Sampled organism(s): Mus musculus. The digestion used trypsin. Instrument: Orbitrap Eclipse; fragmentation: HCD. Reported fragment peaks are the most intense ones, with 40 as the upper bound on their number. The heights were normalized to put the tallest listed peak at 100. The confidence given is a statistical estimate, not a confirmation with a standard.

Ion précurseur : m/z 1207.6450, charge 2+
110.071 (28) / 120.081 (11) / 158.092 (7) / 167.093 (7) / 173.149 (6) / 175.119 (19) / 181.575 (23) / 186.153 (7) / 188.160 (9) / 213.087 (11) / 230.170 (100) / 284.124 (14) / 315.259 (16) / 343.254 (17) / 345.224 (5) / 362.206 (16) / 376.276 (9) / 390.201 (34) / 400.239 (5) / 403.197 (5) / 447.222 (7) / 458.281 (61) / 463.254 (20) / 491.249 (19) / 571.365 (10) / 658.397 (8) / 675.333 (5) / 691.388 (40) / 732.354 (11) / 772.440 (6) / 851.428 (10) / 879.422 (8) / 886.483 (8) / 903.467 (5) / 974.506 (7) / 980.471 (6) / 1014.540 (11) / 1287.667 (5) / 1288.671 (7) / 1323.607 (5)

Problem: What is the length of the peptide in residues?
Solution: 20 residues in total.

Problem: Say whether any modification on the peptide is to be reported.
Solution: Yes, the peptide bears a TMT 6/10/11-plex tag on the N-terminus.

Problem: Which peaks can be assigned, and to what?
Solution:
175.119	y1+ +R
345.224	y3+ +GL
691.388	y6+ +AFQ
903.467	y8+ +PD
974.506	y9+ +A
1287.667	y12+ +AEI
343.254	b1+ +(tmt)-I
458.281	b2+ +D
571.365	b3+ +L
658.397	b4+ +S
772.440	b5+ +N
886.483	b6+ +N
1014.540	b7+ +Q
158.092	y1-NH3+
315.259	a1+
284.124	int APD
120.081	Imm-F
230.170	intact tag
1288.671	y12+ iso1

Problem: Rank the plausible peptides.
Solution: (tmt)-IDLSNNQIAEIAPDAFQGLR
Confidence in the match: 0.99

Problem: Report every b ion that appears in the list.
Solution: b1, b2, b3, b4, b5, b6 and b7.

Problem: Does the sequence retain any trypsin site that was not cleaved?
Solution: None present.

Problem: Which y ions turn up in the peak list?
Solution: y1, y3, y6, y8, y9 and y12.